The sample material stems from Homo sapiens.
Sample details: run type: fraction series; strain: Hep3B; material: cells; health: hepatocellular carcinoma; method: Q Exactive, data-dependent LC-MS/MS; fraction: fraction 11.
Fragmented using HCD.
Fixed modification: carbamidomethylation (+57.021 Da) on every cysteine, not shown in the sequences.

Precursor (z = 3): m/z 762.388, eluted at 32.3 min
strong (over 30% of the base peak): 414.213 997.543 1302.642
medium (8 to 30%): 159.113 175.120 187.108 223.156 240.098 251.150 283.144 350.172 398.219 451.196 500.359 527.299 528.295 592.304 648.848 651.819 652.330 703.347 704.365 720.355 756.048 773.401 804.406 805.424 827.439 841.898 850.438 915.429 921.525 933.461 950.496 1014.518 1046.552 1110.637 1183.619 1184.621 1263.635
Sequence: QQQTVFIHPNSSLFEQQPR via the M+1 peak
ID confidence: 90%
Modifications: none | Elemental formula: C101H154N30O31 | Calculated monoisotopic mass: 2283.1396 Da | Bond coverage: 8 of 18 | Source protein: Pre-mRNA-splicing factor ATP-dependent RNA helicase DHX16 (DHX16, O60231) | Neutral mass: 2284.142 Da (M+1 peak) | Residues whose order the peaks leave open: T4-V5, F6-I7, P9-L13, F14-E15, Q16-P18
Marked peaks:
| m/z | ion |
|---|---|
| 1302.642 | y11 |
| 804.406 | y6 |
| 756.048 | precursor-18^3 |
| 240.098 | b2-17 |
| 950.496 | y16^2 |
| 651.819 | y11^2 |
| 850.438 | y14^2 |
| 720.355 | y12^2 |
| 398.219 | internal FIH |
| 1014.518 | y17^2 |
| 528.295 | y4 |
| 827.439 | b7-18 |
| 1263.635 | b11-17 |
| 805.424 | b14-18^2 |
| 175.120 | y1 |